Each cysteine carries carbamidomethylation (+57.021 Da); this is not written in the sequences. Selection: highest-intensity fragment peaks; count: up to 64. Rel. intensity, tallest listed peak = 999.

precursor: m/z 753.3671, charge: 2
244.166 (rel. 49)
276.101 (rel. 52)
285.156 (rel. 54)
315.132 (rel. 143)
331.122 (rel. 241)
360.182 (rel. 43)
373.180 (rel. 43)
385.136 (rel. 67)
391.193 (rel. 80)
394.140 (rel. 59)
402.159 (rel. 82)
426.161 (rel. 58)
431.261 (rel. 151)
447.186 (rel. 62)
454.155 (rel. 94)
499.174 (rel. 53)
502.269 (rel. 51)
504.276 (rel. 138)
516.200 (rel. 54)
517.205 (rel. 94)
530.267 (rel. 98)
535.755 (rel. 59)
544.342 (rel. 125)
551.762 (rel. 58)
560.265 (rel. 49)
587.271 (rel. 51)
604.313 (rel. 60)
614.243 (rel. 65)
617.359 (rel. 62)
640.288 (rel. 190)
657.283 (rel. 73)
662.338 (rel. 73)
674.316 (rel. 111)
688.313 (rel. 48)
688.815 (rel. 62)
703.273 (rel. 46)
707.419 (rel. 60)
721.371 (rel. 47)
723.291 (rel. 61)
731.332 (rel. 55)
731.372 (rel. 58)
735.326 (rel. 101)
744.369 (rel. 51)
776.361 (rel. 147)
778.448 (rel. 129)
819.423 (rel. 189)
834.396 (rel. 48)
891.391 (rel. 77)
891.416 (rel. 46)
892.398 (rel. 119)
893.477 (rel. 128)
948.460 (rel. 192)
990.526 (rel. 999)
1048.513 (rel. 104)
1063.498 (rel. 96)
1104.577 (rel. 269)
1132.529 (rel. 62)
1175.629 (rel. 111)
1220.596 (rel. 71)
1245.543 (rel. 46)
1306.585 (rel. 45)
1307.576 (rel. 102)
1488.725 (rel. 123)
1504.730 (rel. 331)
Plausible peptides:
- SNEANPDAYINGIK	confident
Elemental formula: C64H100N18O24 | Backbone bonds with an ion: 8 of 13 | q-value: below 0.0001 | Protein's organism: Schizosaccharomyces pombe | Observed mass: 1504.720 Da
Marked peaks:
m/z 990.526: y9
m/z 1104.577: y10
m/z 331.122: b3
m/z 431.261: y4
m/z 315.132: int NEA
m/z 778.448: y7
m/z 893.477: y8
m/z 544.342: y5
m/z 674.316: int PDAYIN
m/z 1175.629: y11
m/z 402.159: b4
m/z 385.136: b4-17
m/z 447.186: int PDAY
m/z 707.419: y6
m/z 285.156: int ING
m/z 516.200: b5
m/z 499.174: b5-17
m/z 744.369: prec-18^2
Likely also present: SIDQDESDILSER [z=2] - y3 391.193, y4 504.276, y5 617.359, y7 819.423, y8 948.460, y9 1063.498, y11 1306.585

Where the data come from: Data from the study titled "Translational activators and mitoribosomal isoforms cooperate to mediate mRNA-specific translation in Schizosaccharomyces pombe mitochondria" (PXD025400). Sampled organism(s): Schizosaccharomyces pombe 927. Experimental condition: material: mitochondria; extract: anti-cMyc immunoprecipitate. Enzyme used for proteolysis: trypsin. Spectrometer: timsTOF Pro.